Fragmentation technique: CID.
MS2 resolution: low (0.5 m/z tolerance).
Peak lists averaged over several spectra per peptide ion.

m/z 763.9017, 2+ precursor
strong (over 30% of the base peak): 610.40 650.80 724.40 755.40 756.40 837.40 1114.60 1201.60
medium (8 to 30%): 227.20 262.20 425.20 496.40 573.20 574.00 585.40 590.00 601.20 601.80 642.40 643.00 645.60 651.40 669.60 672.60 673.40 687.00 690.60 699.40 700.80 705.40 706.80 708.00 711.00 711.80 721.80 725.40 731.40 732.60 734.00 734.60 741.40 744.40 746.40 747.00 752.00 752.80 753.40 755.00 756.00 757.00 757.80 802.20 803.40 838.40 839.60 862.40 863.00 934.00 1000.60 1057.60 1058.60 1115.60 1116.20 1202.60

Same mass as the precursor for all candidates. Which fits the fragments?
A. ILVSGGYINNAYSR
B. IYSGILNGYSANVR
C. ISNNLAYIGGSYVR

Answer: A
Matches (b and y ions) = 15 for A, 0 for B and 0 for C.

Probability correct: 0.99
Labelled peaks: {"227.20": "b2", "262.20": "y2", "425.20": "y3", "496.40": "y4", "610.40": "y5", "650.80": "y12²⁺", "724.40": "y6", "725.40": "y6 13C", "755.00": "parent-H2O²⁺", "837.40": "y7", "838.40": "y7 13C", "1000.60": "y8", "1057.60": "y9", "1058.60": "y9 13C", "1114.60": "y10", "1115.60": "y10 13C", "1201.60": "y11", "1202.60": "y11 13C"}